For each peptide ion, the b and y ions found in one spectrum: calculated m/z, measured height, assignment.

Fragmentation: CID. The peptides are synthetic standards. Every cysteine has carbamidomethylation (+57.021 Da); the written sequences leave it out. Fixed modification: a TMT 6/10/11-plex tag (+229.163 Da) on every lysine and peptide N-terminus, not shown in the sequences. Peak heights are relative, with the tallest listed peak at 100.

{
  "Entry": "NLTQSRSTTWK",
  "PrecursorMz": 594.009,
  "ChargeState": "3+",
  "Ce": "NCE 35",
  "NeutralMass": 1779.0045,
  "peak_mz": [344.213, 376.276, 457.297, 465.272, 504.295, 508.788, 547.811, 558.345, 559.312, 562.355, 609.836, 611.841, 662.365, 663.403, 686.403, 702.875, 718.907, 764.450, 773.435, 851.482, 929.537, 1007.584, 1218.664],
  "rel": [31, 69, 25, 55, 7, 13, 13, 38, 18, 100, 15, 9, 49, 51, 31, 29, 53, 29, 20, 49, 2, 2, 2],
  "ion": ["b1", "y1", "b2", "b6^2", "y6^2", "b7^2", "y7^2", "b3", "b8^2", "y2", "b9^2", "y8^2", "y9^2", "y3", "b4", "b10^2", "y10^2", "y4", "b5", "y5", "b6", "y6", "b9"]
}

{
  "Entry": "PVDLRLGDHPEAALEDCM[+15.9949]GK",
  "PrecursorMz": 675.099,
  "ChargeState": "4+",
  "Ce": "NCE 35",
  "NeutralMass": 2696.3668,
  "peak_mz": [290.670, 370.685, 376.276, 405.755, 411.570, 426.291, 428.199, 433.297, 443.921, 486.935, 490.808, 492.720, 510.614, 534.920, 541.318, 548.322, 549.262, 571.988, 573.262, 580.333, 584.781, 592.269, 615.002, 616.851, 620.299, 629.964, 653.344, 654.402, 665.377, 684.820, 706.688, 719.693, 729.899, 733.347, 740.363, 755.700, 758.035, 765.417, 774.707, 791.058, 800.936, 801.876, 810.503, 855.390, 857.478, 859.390, 887.901, 921.999, 923.588, 979.513, 980.609, 984.433, 1059.528, 1095.636, 1097.517],
  "rel": [6, 18, 15, 1, 1, 1, 14, 76, 2, 6, 1, 4, 15, 58, 80, 12, 8, 23, 3, 32, 3, 2, 66, 30, 2, 2, 69, 41, 3, 1, 43, 100, 9, 14, 15, 51, 4, 8, 11, 3, 28, 14, 3, 19, 44, 3, 1, 53, 25, 41, 18, 11, 8, 3, 3],
  "ion": ["y3^2", "y4^2", "y1", "b5^2", "b9^3", "b2", "y5^2", "y2", "b10^3", "b11^3", "b7^2", "y6^2", "b12^3", "y12^3", "b3", "b8^2", "y7^2", "b14^3", "y13^3", "y3", "y8^2", "y14^3", "b15^3", "b9^2", "y9^2", "y15^3", "b16^3", "b4", "b10^2", "y10^2", "b17^3", "y17^3", "b11^2", "y11^2", "y4", "b18^3", "y18^3", "b12^2", "b19^3", "y19^3", "b13^2", "y12^2", "b5", "y5", "b14^2", "y13^2", "y14^2", "b15^2", "b6", "b16^2", "b7", "y6", "b17^2", "b8", "y7"]
}

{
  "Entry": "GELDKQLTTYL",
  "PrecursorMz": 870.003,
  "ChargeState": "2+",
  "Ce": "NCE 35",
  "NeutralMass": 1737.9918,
  "peak_mz": [287.192, 295.165, 416.234, 501.305, 529.318, 565.335, 621.877, 644.345, 662.390, 672.400, 722.924, 738.403, 804.456, 1001.603, 1095.661, 1129.662, 1210.688, 1242.746, 1323.772, 1343.793, 1452.815],
  "rel": [2, 1, 14, 11, 6, 44, 62, 100, 2, 44, 87, 2, 53, 5, 68, 7, 7, 7, 6, 3, 2],
  "ion": ["b1", "y2", "b2", "b5^2", "b3", "b6^2", "b7^2", "b4", "y9^2", "b8^2", "b9^2", "y6", "b10^2", "b5", "y7", "b6", "y8", "b7", "y9", "b8", "y10"]
}

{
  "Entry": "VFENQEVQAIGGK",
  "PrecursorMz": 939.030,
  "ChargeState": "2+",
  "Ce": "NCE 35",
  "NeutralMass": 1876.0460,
  "peak_mz": [329.239, 376.276, 433.297, 476.307, 490.319, 603.403, 605.350, 674.440, 701.380, 719.393, 802.498, 847.451, 901.567, 976.494, 1030.609, 1075.562, 1158.668, 1203.621, 1272.711, 1274.658, 1387.742, 1401.754, 1444.763, 1501.785, 1548.822],
  "rel": [18, 13, 15, 15, 100, 40, 37, 52, 2, 17, 43, 24, 48, 55, 22, 49, 14, 40, 43, 52, 75, 16, 13, 8, 46],
  "ion": ["b1", "y1", "y2", "b2", "y3", "y4", "b3", "y5", "y11^2", "b4", "y6", "b5", "y7", "b6", "y8", "b7", "y9", "b8", "y10", "b9", "b10", "y11", "b11", "b12", "y12"]
}

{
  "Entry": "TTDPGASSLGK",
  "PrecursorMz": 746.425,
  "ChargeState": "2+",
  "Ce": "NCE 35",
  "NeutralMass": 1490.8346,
  "peak_mz": [331.218, 376.276, 432.266, 433.297, 546.381, 547.292, 633.413, 701.367, 720.445, 772.404, 791.482, 848.504, 859.436, 945.557, 946.468, 1059.552, 1060.584, 1116.573, 1161.631],
  "rel": [2, 2, 3, 5, 8, 92, 3, 1, 4, 2, 2, 2, 1, 100, 35, 2, 3, 1, 2],
  "ion": ["b1", "y1", "b2", "y2", "y3", "b3", "y4", "b5", "y5", "b6", "y6", "y7", "b7", "y8", "b8", "b9", "y9", "b10", "y10"]
}

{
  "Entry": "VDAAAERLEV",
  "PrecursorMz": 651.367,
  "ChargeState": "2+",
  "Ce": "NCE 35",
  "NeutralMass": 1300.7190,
  "peak_mz": [329.239, 444.266, 471.764, 487.251, 515.303, 516.314, 528.306, 586.340, 592.827, 645.357, 657.377, 716.394, 786.419, 787.431, 858.468, 973.495],
  "rel": [13, 92, 44, 2, 11, 23, 16, 24, 84, 2, 19, 8, 27, 22, 100, 31],
  "ion": ["b1", "b2", "b7^2", "y9^2", "b3", "y4", "b8^2", "b4", "b9^2", "y5", "b5", "y6", "b6", "y7", "y8", "y9"]
}

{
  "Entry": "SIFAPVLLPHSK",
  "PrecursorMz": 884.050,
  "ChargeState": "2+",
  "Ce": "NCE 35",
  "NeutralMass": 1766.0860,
  "peak_mz": [317.202, 376.276, 430.286, 463.308, 560.358, 577.355, 600.367, 648.392, 669.411, 696.416, 697.419, 745.445, 810.503, 844.513, 923.588, 957.597, 1022.656, 1070.681, 1119.709, 1190.746, 1304.793, 1337.814, 1391.825, 1450.898],
  "rel": [9, 8, 18, 15, 2, 39, 7, 71, 1, 6, 100, 3, 18, 19, 14, 32, 3, 62, 83, 18, 5, 18, 3, 3],
  "ion": ["b1", "y1", "b2", "y2", "y8^2", "b3", "y3", "b4", "y10^2", "b11^2", "y4", "b5", "y5", "b6", "y6", "b7", "y7", "b8", "y8", "y9", "b10", "y10", "b11", "y11"]
}

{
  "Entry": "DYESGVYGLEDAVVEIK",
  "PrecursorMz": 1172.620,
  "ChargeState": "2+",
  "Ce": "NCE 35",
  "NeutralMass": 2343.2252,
  "peak_mz": [345.197, 376.276, 489.360, 508.260, 618.402, 622.869, 637.303, 717.471, 724.335, 781.357, 782.445, 816.539, 880.425, 887.576, 918.993, 1000.525, 1002.603, 1043.488, 1100.510, 1131.646, 1213.594, 1244.730, 1301.751, 1342.636, 1457.663, 1464.815, 1528.700, 1563.883, 1620.905, 1627.769, 1707.937, 1726.837, 1836.979, 1855.880, 1968.964, 2000.043],
  "rel": [8, 31, 33, 10, 35, 1, 31, 41, 17, 36, 11, 16, 74, 90, 1, 6, 30, 55, 26, 41, 25, 15, 57, 26, 100, 59, 26, 10, 15, 37, 26, 29, 5, 29, 14, 7],
  "ion": ["b1", "y1", "y2", "b2", "y3", "y9^2", "b3", "y4", "b4", "b5", "y12^2", "y5", "b6", "y6", "y15^2", "y16^2", "y7", "b7", "b8", "y8", "b9", "y9", "y10", "b10", "b11", "y11", "b12", "y12", "y13", "b13", "y14", "b14", "y15", "b15", "b16", "y16"]
}

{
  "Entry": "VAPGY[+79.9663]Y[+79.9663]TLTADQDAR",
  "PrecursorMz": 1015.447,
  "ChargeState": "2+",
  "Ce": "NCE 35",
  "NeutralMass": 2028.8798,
  "peak_mz": [329.239, 361.183, 400.276, 489.242, 497.328, 554.350, 604.269, 617.261, 675.306, 738.776, 767.287, 776.353, 797.380, 815.813, 851.331, 889.437, 990.485, 1040.409, 1141.457, 1233.515, 1254.541, 1355.589, 1426.626, 1476.544, 1533.566, 1541.653, 1630.619, 1669.711, 1701.656, 1784.738, 1855.775],
  "rel": [38, 2, 90, 37, 3, 2, 20, 1, 16, 3, 3, 26, 6, 7, 7, 12, 11, 4, 4, 4, 10, 3, 6, 2, 49, 42, 100, 6, 22, 27, 6],
  "ion": ["b1", "y3", "b2", "y4", "b3", "b4", "y5", "y10^2", "y6", "y11^2", "y12^2", "y7", "b5", "y13^2", "y14^2", "y8", "y9", "b6", "b7", "y10", "b8", "b9", "b10", "y11", "y12", "b11", "y13", "b12", "y14", "b13", "b14"]
}

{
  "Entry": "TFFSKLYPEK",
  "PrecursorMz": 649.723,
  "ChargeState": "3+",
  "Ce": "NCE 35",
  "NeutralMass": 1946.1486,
  "peak_mz": [301.689, 331.218, 376.276, 478.286, 505.318, 535.326, 591.868, 602.371, 618.392, 625.355, 661.908, 673.400, 712.387, 721.926, 735.442, 765.434, 786.447, 808.976, 878.518, 1182.729, 1345.792],
  "rel": [2, 7, 20, 6, 5, 31, 84, 100, 8, 6, 8, 89, 4, 3, 9, 30, 18, 26, 11, 2, 5],
  "ion": ["y3^2", "b1", "y1", "b2", "y2", "b5^2", "b6^2", "y3", "y6^2", "b3", "y7^2", "b7^2", "b4", "b8^2", "y8^2", "y4", "b9^2", "y9^2", "y5", "b6", "b7"]
}